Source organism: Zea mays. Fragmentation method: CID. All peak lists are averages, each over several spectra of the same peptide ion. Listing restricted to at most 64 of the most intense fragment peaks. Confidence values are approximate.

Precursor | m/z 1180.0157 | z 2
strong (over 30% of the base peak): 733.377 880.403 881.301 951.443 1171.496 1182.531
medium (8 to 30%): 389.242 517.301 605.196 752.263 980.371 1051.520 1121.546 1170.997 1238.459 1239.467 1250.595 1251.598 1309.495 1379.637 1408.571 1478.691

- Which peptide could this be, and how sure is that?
  SSDGEEFEVEEAVAM[+15.9949]ESQTIR
Certainty: almost certain
Other candidates: none found

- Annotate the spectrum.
  y(3) = 389.242, y(4) = 517.301, b(6) = 605.196, y(6) = 733.377, b(7) = 752.263, y(7) = 880.403, b(8) = 881.301, y(8) = 951.443, b(9) = 980.371, y(10) = 1121.546, precursor-H2O++ = 1170.997, precursor-NH3++ = 1171.496, b(11) = 1238.459, b(11) iso1 = 1239.467, y(11) = 1250.595, y(11) iso1 = 1251.598, b(12) = 1309.495, y(12) = 1379.637, b(13) = 1408.571, y(13) = 1478.691

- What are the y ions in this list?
  y3, y4, y6, y7, y8, y10, y11, y12 and y13.

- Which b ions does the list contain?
  b6, b7, b8, b9, b11, b12 and b13.